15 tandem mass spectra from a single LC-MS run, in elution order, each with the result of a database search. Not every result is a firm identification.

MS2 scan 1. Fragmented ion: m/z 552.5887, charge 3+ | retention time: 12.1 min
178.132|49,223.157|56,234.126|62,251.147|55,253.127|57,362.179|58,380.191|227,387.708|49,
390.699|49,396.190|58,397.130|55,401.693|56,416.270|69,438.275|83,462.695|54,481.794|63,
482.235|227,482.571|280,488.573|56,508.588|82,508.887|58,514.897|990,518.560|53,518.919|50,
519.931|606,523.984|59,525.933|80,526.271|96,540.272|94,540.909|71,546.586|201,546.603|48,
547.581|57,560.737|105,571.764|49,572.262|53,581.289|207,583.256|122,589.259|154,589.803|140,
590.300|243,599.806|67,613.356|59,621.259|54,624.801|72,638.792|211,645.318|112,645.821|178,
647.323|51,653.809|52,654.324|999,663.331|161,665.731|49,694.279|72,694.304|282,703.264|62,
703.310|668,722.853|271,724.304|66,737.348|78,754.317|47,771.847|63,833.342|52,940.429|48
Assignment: LHEVGHERDS(+79.97)LQR
Reliability: secure
Lower-ranked matches: none in contention
Mass error: -8.1 ppm | Neutral mass: 1654.744 Da | Residues whose order the peaks leave open: G5-E7, R8-D9, S10-R13
Marked peaks:
654.32,y11-H3PO4 2+
514.90,y12 3+
703.31,y11 2+
519.93,precursor-H3PO4 3+
694.30,y11-H2O 2+
722.85,y12-H3PO4 2+
380.19,b3
638.79,y10 2+
546.59,precursor-H2O 3+
589.26,y9 2+
589.80,y10-H3PO4 2+
583.26,y4
540.27,y9-H3PO4 2+
771.85,y12 2+
362.18,b3-H2O
223.16,a2
401.69,b7 2+
251.15,b2
572.26,b10-H3PO4 2+ M+1
571.76,b10-H3PO4 2+

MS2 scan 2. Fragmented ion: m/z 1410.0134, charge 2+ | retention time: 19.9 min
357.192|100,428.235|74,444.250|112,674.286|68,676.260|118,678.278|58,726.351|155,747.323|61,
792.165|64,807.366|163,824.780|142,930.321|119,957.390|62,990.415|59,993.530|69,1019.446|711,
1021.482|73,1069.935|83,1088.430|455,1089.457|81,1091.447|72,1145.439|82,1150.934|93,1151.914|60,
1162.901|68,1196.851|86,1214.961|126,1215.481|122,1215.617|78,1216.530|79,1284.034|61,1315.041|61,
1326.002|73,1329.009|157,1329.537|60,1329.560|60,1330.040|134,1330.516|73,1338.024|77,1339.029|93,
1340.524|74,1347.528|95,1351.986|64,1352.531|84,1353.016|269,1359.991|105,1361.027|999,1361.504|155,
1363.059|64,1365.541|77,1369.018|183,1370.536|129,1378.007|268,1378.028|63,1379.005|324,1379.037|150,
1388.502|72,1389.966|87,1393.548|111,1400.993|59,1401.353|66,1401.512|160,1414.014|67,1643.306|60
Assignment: TC(+57.02)EERPAEDGS(+79.97)DEEDPDSM(+15.99)EAPTR
Reliability: probable
Lower-ranked matches: none in contention
Mass error: -3.4 ppm | Neutral mass: 2818.012 Da | Residues whose order the peaks leave open: T1-E3, E4-R5, P6-D9, S11-D15, P16-D17, S18-E20, A21-R24
Marked peaks:
1361.03,precursor-H3PO4 2+
1019.45,y9
1088.43,b9
807.37,y7
1401.51,precursor-NH3 2+
1214.96,y21 2+
676.26,b5
444.25,y4
1145.44,b10
1400.99,precursor-H2O 2+

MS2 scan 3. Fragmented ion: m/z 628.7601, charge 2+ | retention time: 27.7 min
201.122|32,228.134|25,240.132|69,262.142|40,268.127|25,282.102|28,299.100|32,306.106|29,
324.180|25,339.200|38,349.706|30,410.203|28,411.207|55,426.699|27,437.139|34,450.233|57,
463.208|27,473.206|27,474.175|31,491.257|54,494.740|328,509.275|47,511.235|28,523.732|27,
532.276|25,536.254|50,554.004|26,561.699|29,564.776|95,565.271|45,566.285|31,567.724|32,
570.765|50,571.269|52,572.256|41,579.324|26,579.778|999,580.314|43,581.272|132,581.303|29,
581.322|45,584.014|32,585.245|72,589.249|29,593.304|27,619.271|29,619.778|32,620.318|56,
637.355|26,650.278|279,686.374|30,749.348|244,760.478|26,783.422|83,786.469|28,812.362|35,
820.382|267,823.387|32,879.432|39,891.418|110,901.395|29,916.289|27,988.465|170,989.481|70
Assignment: ST(+79.97)PAAVGAMEDK
Reliability: probable
Lower-ranked matches: none in contention
Mass error: -7.9 ppm | Neutral mass: 1255.506 Da | Residues whose order the peaks leave open: G7-E10, D11-K12
Marked peaks:
579.78,precursor-H3PO4 2+
494.74,y10 2+
650.28,y6
820.38,y8
749.35,y7
988.47,y10
891.42,y9
585.25,y11 2+
240.13,int. PAA
536.25,y11-H3PO4 2+
509.28,b6-H3PO4
262.14,y2
339.20,int. PAAV
437.14,b4
566.29,b7-H3PO4
410.20,b5-H3PO4
228.13,int. AVG
268.13,b3-H3PO4

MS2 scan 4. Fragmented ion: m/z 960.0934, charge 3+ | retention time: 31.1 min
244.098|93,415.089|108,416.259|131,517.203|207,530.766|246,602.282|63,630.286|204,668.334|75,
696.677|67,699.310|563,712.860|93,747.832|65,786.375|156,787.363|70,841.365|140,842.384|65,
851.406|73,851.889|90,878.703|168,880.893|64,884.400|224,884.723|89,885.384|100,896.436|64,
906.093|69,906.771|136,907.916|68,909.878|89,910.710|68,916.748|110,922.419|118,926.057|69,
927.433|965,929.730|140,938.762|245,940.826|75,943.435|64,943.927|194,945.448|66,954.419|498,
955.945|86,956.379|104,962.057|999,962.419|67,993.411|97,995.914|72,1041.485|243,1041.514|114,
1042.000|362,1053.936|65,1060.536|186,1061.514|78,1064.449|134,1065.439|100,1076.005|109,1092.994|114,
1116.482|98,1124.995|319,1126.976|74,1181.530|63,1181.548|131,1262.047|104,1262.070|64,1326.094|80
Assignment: LNEC(+57.02)IS(+79.97)PVANEM(+15.99)NHLPAHSHDLQR
Reliability: probable
Lower-ranked matches: none in contention
Mass error: -3.6 ppm | Neutral mass: 2877.258 Da | Residues whose order the peaks leave open: L1-N2, E3-C4, P7-V8, N10-E11, N13-L15, P16-D21, L22-R24
Marked peaks:
927.43,precursor-H3PO4 3+
699.31,b6-H3PO4
954.42,precursor-NH3 3+
1125.00,y19 2+
530.77,y9 2+
938.76,precursor-CH4SO 3+
517.20,b4
630.29,b5
1060.54,y9
786.38,y13 2+
1064.45,b9
416.26,y3
1181.55,y20 2+
1092.99,y19-CH4SO 2+
1041.51,y18 2+
1076.01,y19-H3PO4 2+
1116.48,y19-NH3 2+
993.41,b8
712.86,y12 2+
909.88,b15 2+
1326.09,y22 2+
907.92,y15 2+
945.45,y8-H2O
1053.94,b18-NH3 2+
842.38,y14-NH3 2+
943.44,y16 2+

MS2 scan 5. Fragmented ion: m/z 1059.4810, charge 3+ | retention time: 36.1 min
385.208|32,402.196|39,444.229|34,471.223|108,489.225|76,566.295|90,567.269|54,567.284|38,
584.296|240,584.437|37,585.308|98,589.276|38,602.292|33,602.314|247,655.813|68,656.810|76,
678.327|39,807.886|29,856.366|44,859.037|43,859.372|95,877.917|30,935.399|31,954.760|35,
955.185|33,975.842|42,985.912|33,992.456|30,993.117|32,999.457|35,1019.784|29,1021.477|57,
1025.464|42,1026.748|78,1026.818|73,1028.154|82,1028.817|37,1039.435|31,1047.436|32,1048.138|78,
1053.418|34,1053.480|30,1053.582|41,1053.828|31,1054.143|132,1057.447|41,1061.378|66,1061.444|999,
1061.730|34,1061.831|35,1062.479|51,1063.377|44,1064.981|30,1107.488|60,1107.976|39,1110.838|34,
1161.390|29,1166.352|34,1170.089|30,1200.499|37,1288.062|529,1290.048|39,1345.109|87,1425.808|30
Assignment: NSLSSLPTYSTGGAEPTTSSPGGHLPS(+79.97)HGSGR
Reliability: outside chance
Lower-ranked matches: NSLSSLPTYSTGGAEPTTSSPGGHLPSHGS(+79.97)GR [outside chance]; NSLSSLPTYSTGGAEPTTSS(+79.97)PGGHLPSHGSGR [outside chance]
Too few site-determining ions to place the modification firmly.
Neutral mass: 3175.421 Da
Marked peaks, taking the likeliest candidate:
1288.06,y26 2+
602.31,b6
584.30,b6-H2O
471.22,b5-H2O
489.23,b5
1026.82,precursor-H3PO4 3+
1107.49,y23 2+
856.37,y17 2+
402.20,b4
954.76,y29 3+
385.21,int. SSLP
992.46,y30 3+
1053.48,precursor-H2O 3+

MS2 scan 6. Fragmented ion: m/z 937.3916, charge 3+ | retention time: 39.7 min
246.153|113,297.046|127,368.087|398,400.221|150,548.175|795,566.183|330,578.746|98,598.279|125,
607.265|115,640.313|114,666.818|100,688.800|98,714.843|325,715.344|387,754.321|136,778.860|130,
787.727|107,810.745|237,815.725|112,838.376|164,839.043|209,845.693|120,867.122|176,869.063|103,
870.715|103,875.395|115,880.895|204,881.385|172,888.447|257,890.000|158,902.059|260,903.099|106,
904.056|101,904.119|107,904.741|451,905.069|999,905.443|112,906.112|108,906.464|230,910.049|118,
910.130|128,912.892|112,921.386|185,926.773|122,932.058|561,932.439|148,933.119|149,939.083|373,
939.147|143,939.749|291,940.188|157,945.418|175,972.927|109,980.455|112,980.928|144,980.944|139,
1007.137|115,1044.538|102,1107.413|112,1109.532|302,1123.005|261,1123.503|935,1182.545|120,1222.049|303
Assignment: AES(+79.97)PTPGMAQGM(+15.99)EPGAGQEGAMFVHAR
Reliability: probable
Lower-ranked matches: none in contention
Mass error: -4.6 ppm | Neutral mass: 2809.153 Da | Residues whose order the peaks leave open: A1-S3, P4-T5, P6-M8, A9-Q10, E13-E19, G20-H25, A26-R27
Marked peaks:
905.07,precursor-H3PO4 3+ M+1
548.18,b5-H2O
904.74,precursor-H3PO4 3+
368.09,b3
566.18,b5
1222.05,y24 2+
1123.01,y22 2+
888.45,y8
880.90,y17 2+
778.86,y15 2+
246.15,y2
980.46,y19 2+
1107.41,b11

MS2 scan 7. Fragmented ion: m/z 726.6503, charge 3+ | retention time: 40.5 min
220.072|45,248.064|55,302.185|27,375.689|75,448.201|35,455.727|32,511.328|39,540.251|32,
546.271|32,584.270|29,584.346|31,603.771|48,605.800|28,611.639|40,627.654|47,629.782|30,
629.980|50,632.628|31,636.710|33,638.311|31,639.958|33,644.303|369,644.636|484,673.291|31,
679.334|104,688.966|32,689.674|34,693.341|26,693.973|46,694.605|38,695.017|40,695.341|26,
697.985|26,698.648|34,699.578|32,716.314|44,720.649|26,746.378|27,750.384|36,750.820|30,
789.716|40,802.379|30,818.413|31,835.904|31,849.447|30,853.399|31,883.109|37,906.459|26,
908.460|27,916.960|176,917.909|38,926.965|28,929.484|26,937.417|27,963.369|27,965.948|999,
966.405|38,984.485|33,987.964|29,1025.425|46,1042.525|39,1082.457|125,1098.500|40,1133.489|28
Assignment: SC(+57.02)PETLTHAVGMSES(+79.97)PIGPK
Reliability: favoured
Lower-ranked matches: SC(+57.02)PETLTHAVGMS(+79.97)ESPIGPK [outside chance]
Too few site-determining ions to place the modification firmly.
Neutral mass: 2176.929 Da
Marked peaks, taking the likeliest candidate:
965.95,y18 2+
644.64,y18 3+ M+1
644.30,y18 3+
916.96,y18-H3PO4 2+
1082.46,y10
679.33,int. PETLTH
1025.43,y9
220.07,a2
511.33,y5
984.49,y10-H3PO4
802.38,y15 2+
750.82,b14 2+
720.65,precursor-H2O 3+

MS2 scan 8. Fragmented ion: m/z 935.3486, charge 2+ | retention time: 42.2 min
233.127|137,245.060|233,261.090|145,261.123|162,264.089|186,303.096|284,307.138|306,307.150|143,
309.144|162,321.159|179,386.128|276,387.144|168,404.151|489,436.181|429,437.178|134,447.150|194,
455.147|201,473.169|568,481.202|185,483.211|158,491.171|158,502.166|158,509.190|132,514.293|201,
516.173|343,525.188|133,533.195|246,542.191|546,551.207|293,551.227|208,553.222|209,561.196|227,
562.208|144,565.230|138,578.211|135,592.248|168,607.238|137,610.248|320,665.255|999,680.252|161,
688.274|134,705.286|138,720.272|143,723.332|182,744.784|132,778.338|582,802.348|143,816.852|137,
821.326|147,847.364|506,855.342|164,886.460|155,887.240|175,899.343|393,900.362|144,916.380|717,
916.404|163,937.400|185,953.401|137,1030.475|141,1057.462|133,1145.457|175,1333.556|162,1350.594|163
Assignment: (+42.01)-METSSM(+15.99)LS(+79.97)SLNDEC(+57.02)K
Reliability: favoured
Lower-ranked matches: (+42.01)-METSSM(+15.99)LSS(+79.97)LNDEC(+57.02)K [outside chance]
Too few site-determining ions to place the modification firmly.
Neutral mass: 1868.683 Da
Marked peaks, taking the likeliest candidate:
665.26,y5
778.34,y6
473.17,b4-H2O
847.36,y7-H2O
404.15,b3
436.18,y3
307.14,y2
551.21,y4
303.10,b2
386.13,b3-H2O
533.20,y4-H2O
481.20,int. LS(+79.97)SL
1145.46,y9
491.17,b4
578.21,b5

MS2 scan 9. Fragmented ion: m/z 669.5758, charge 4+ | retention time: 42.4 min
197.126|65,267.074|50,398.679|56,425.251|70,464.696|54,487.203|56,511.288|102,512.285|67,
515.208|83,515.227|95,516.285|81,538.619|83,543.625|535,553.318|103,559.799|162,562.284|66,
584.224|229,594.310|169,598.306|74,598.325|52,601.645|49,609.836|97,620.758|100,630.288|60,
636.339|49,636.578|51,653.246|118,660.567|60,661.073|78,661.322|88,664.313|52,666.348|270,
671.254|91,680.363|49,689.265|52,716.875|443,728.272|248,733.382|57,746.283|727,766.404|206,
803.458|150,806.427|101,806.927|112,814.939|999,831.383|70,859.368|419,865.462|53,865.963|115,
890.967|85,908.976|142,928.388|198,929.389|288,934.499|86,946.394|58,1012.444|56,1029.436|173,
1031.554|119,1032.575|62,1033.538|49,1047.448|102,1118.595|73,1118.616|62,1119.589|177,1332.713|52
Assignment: HS(+79.97)PLSSGISTPVTNVSPMHLQHIR
Reliability: probable
Lower-ranked matches: none in contention
Mass error: -11.6 ppm | Neutral mass: 2674.274 Da | Residues whose order the peaks leave open: H1-L4, N14-V15, H19-L20, Q21-R24
Marked peaks:
814.94,y14 2+
746.28,b7
543.63,y14 3+
716.88,y12 2+
859.37,b8
666.35,y11 2+
728.27,b7-H2O
584.22,b5-H2O
766.40,y13 2+
928.39,b9-H2O
1029.44,b10-H2O
559.80,y9 2+
803.46,y6
908.98,y16 2+
1031.55,y8
806.93,y14-NH3 2+ M+1
553.32,y4
511.29,int. PVTNV
1047.45,b10
806.43,y14-NH3 2+
515.23,b10-H2O 2+
671.25,b6-H2O
934.50,y7
515.21,b4
516.29,y8 2+
1118.60,y9
946.39,b9
487.20,a4
464.70,b9-H2O 2+
865.46,y15 2+
689.27,b6

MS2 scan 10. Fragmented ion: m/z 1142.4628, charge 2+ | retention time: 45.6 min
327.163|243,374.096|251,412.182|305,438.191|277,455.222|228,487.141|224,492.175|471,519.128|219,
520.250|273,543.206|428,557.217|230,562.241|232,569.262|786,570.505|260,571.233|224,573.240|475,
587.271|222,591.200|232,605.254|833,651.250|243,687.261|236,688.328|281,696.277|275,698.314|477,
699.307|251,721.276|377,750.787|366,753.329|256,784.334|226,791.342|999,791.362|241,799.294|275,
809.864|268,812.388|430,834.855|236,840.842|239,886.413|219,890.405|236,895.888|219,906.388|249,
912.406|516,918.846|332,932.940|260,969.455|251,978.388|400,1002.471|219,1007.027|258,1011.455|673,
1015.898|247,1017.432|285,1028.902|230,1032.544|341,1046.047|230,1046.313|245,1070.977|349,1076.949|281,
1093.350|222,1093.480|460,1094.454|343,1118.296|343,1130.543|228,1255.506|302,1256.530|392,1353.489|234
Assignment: IFDNDPTQDEMS(+79.97)LEGSSYR
Reliability: probable
Lower-ranked matches: none in contention
Mass error: +3.1 ppm | Neutral mass: 2282.911 Da | Residues whose order the peaks leave open: I1-D5, P6-Q8, D9-M11, S12-L13, G15-R19
Marked peaks:
791.34,y14-H3PO4 2+
605.25,b5
569.26,y5
1011.46,y9-H3PO4
698.31,y6
1093.48,precursor-H3PO4 2+
978.39,y8
1255.51,y11-H3PO4
327.16,int. PTQ
1353.49,y11
571.23,int. PTQDE

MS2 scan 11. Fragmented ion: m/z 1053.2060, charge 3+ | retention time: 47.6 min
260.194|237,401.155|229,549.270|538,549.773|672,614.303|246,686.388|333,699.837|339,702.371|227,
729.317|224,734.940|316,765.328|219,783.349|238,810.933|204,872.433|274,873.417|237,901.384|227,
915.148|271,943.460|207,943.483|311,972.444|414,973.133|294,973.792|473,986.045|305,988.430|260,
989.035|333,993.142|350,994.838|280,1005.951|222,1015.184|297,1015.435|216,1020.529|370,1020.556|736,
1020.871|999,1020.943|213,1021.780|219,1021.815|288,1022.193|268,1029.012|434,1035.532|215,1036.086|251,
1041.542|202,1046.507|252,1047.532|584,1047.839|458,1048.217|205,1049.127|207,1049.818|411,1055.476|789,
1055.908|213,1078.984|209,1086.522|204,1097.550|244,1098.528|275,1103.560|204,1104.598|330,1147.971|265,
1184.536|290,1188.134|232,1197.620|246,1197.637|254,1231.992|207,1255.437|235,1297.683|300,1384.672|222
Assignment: ASDGSFSLPLKPVISQPIHDSKS(+79.97)PGASNLK
Reliability: outside chance
Lower-ranked matches: ASDGSFSLPLKPVIS(+79.97)QPIHDSKSPGASNLK [outside chance]; ASDGSFSLPLKPVISQPIHDS(+79.97)KSPGASNLK [outside chance]
Too few site-determining ions to place the modification firmly.
Neutral mass: 3156.596 Da
Marked peaks, taking the likeliest candidate:
1020.56,precursor-H3PO4 3+
1047.53,precursor-NH3 3+
686.39,y7
260.19,y2
873.42,y16 2+
1188.13,y22-H2O 2+
765.33,b8
1086.52,b11-NH3
1103.56,b11

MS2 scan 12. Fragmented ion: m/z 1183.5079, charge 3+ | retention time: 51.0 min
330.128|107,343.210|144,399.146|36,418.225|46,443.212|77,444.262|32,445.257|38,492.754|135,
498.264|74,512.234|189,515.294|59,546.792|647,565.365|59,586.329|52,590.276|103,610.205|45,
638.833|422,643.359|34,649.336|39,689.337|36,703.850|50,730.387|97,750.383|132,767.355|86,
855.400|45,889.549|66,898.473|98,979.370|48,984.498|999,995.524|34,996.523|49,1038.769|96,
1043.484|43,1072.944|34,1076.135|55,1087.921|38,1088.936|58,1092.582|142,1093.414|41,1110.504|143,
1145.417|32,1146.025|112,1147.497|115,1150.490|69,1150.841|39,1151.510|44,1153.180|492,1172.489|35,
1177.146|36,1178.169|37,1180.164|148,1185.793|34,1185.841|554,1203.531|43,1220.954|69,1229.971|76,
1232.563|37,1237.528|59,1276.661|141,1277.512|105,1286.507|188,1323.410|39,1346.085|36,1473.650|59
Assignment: (-17.03)-QVLLKPQVS(+79.97)EDDDDS(+79.97)DTDEPSPPPASGAATPAR
Reliability: uncertain
Lower-ranked matches: (-17.03)-QVLLKPQVS(+79.97)EDDDDSDT(+79.97)DEPSPPPASGAATPAR [outside chance]; (-17.03)-QVLLKPQVSEDDDDS(+79.97)DT(+79.97)DEPSPPPASGAATPAR [outside chance]
Too few site-determining ions to place the modification firmly.
Neutral mass: 3547.502 Da
Marked peaks, taking the likeliest candidate:
546.79,y12 2+
638.83,y14 2+
343.21,y3
1092.58,y12
1276.66,y14
1277.51,b22 2+
898.47,y10
730.39,y8
498.26,y11 2+
889.55,b8
515.29,y5
565.37,b5
586.33,y6
1150.84,precursor-H3PO4 3+
1087.92,b19-H3PO4 2+
995.52,y11
643.36,y7
444.26,y4

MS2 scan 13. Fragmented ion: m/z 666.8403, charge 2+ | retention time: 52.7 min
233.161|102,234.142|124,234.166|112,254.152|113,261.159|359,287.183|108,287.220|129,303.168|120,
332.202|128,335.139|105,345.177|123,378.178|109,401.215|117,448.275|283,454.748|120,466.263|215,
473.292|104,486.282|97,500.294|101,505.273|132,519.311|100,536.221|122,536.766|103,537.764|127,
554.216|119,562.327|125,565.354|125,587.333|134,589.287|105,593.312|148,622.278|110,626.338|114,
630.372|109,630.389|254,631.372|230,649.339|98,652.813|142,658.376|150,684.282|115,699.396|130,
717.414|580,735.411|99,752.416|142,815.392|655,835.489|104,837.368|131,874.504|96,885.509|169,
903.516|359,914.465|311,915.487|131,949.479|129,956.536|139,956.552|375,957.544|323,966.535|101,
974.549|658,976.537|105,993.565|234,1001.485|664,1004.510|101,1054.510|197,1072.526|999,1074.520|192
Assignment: FLASVST(+79.97)VLTSK
Reliability: favoured
Lower-ranked matches: FLASVS(+79.97)TVLTSK [outside chance]
Too few site-determining ions to place the modification firmly.
Neutral mass: 1331.666 Da
Marked peaks, taking the likeliest candidate:
1072.53,y10
1001.49,y9
974.55,y10-H3PO4
815.39,y7
717.41,y7-H3PO4
261.16,b2
903.52,y9-H3PO4
914.47,y8
448.28,y4
630.39,y6-H3PO4
1054.51,y10-H2O
593.31,y11 2+
332.20,b3
234.14,y2
345.18,int. ASVS
401.22,b4-H2O
536.77,y10 2+
233.16,a2
500.29,b5-H2O

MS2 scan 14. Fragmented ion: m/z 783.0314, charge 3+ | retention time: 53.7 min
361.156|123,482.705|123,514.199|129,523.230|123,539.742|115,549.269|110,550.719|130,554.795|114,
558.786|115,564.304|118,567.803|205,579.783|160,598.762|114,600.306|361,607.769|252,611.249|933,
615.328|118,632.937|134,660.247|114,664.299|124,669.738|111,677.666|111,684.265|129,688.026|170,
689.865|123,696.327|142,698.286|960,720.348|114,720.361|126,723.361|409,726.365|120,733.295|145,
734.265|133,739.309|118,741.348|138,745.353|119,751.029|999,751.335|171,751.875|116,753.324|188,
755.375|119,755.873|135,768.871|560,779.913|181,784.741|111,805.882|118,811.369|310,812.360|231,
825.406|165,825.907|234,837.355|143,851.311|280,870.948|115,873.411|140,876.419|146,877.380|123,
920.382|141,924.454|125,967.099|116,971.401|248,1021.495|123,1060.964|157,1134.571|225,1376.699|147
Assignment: IIGVHQEDELLEC(+57.02)LSPATS(+79.97)R
Reliability: favoured
Lower-ranked matches: IIGVHQEDELLEC(+57.02)LSPAT(+79.97)SR [outside chance]
Too few site-determining ions to place the modification firmly.
Neutral mass: 2346.072 Da
Marked peaks, taking the likeliest candidate:
698.29,y6
611.25,y5
768.87,b13 2+
600.31,y6-H3PO4
811.37,y7
971.40,y8
825.91,b14 2+ M+1
1134.57,b10
567.80,b10 2+
825.41,b14 2+
1060.96,y18 2+
1376.70,b12
873.41,y8-H3PO4
550.72,y9 2+
514.20,y4
1021.50,b9
615.33,b11-H2O 2+
558.79,b10-H2O 2+
598.76,y10-NH3 2+

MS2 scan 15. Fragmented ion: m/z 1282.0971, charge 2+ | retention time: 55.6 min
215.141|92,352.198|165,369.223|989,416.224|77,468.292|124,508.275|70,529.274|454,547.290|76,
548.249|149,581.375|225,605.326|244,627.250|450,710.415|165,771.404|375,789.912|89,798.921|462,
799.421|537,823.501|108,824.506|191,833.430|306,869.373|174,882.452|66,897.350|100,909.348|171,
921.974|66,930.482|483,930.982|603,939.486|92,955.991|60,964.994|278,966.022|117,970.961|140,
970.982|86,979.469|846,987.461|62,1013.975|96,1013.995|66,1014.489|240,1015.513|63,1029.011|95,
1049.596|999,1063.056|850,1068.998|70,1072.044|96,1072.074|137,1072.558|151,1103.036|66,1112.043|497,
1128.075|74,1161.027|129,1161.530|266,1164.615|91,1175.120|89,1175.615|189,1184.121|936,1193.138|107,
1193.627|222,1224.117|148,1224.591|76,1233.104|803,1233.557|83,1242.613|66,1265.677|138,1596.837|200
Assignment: LEPVS(+79.97)PPS(+79.97)PPHTDPELELVPPR
Reliability: secure
Lower-ranked matches: none in contention
Mass error: -0.5 ppm | Neutral mass: 2562.180 Da | Residues whose order the peaks leave open: L1-E2, P3-S5, P6-S8, P9-H11, P14-E15, P20-R22
Marked peaks:
1049.60,y9
369.22,y3
979.47,y17 2+
1233.10,precursor-H3PO4 2+
930.98,y17-H3PO4 2+ M+1
799.42,y14 2+ M+1
1112.04,y20-H3PO4 2+
930.48,y17-H3PO4 2+
798.92,y14 2+
833.43,y15-H3PO4 2+
1161.53,y20 2+ M+1
605.33,b6-H3PO4
581.38,y5
1596.84,y14
869.37,b8-H3PO4
352.20,y3-NH3
710.42,y6
548.25,int. PPHTD
970.96,y17-NH3 2+
1265.68,y11
1161.03,y20 2+
468.29,y4
823.50,y7
215.14,a2
1164.62,y10
789.91,y14-H2O 2+
508.28,b5-H3PO4

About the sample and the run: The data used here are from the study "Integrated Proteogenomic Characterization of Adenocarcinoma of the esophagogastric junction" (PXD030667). Species sampled: Homo sapiens. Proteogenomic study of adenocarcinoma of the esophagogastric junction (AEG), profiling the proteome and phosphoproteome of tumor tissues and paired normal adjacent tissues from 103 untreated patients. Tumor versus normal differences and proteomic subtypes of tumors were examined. Digestion protease: trypsin. Spectra were acquired on autoflex.